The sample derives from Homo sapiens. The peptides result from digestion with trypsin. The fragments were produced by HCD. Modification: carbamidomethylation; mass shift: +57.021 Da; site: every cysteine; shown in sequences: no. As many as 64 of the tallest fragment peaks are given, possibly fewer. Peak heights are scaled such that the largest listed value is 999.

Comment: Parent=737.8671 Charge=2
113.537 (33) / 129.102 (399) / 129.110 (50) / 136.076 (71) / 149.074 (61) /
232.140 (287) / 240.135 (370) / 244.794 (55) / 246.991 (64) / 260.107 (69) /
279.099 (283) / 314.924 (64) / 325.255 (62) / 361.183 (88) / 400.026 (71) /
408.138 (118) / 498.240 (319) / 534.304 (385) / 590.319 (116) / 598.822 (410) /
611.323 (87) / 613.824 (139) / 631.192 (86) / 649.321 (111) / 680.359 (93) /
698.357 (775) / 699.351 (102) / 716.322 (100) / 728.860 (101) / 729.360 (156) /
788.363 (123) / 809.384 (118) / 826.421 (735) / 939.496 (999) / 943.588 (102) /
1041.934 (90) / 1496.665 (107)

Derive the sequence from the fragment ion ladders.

The precursor sits at m/z 737.8671 with charge 2+, so the neutral mass is 1473.720 Da.

Start at 19.018 (water plus a proton) and follow the y series from the C-terminus:
y2 232.140: +213.122 = possibly G + R, or N + V
y3 361.183: +129.043 = E
y4 498.240: +137.057 = H
y5 611.323: +113.083 = L/I
y6 698.357: +87.034 = S
y7 826.421: +128.064 = Q
y8 939.496: +113.075 = L/I
The last y ion falls 535.23 short of MH+, which corresponds to a gap, left open

b-ion series, N-terminus onward, starting at 1.007 (a proton):
b2 279.099: +278.092 = possibly D + Y, or F + M, or M + M(+15.99)
b3 408.138: +129.039 = E
b5 649.321: +241.183 = possibly K + L/I

Across the two ladders, b 408.138 to the complement of y 939.496: 128.10 = K

Together the steps give [278.092 Da]EKLQSLHE[213.122 Da], with each open stretch written as its mass. L stands for leucine or isoleucine, which have the same mass.

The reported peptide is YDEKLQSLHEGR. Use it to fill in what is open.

278.092 Da is YD, whose residues add up to 278.090.
213.122 Da is GR, whose residues add up to 213.123.
Peptide mass: 1473.721 Da (calculated).

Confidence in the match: confident
Peak identities:
mz,ion
136.08,imm. Y
232.14,y2+
279.10,b2+
361.18,y3+
408.14,b3+
498.24,y4+
534.30,y9++
590.32,y10-NH3++
598.82,y10++
611.32,y5+
649.32,b5+
680.36,y6-H2O+
698.36,y6+
728.86,precursor-H2O++
729.36,precursor-NH3++
809.38,y7-NH3+
826.42,y7+
939.50,y8+